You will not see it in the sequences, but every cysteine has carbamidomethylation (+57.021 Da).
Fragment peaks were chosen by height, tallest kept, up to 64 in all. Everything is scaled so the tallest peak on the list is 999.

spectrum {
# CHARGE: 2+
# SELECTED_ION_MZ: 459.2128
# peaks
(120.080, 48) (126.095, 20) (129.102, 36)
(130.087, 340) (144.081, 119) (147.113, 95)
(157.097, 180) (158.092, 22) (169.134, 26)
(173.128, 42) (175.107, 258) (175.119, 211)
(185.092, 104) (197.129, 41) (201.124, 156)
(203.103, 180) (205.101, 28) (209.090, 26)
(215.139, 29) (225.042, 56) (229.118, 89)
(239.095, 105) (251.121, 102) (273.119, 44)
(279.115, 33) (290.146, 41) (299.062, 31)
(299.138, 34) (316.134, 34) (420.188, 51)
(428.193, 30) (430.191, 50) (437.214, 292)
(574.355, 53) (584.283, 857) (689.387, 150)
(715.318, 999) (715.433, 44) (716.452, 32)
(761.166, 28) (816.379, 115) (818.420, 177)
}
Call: TTMFFDR (0.99)
Elemental formula: C41H60N10O12S | Precursor error: -0.3 ppm | Backbone bonds with an ion: 6 of 6 | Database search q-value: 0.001 | Observed mass: 916.411 Da | Residues the ladder does not order: none
Annotated peaks: 175.119 = y1 +R, 290.146 = y2 +D, 437.214 = y3 +F, 584.283 = y4 +F, 715.318 = y5 +M, 816.379 = y6 +T, 203.103 = b2 +TT, 158.092 = y1-NH3, 273.119 = y2-NH3, 420.188 = y3-NH3, 185.092 = b2-H2O, 316.134 = b3-H2O, 175.107 = a2, 251.121 = MF-CO internal, 279.115 = MF internal, 120.080 = immonium F

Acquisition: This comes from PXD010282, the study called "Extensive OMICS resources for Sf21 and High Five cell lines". The study covers Spodoptera frugiperda and Trichoplusia ni. Conditions of this sample: strain: High Five; material: cells; extract: tryptic peptides, high pH reversed-phase prefractionated; method: MaxQuant Andromeda peak list, HCD FTMS. The enzyme used for digestion was trypsin. The software merged each recognised isotope cluster into one peak at charge 1.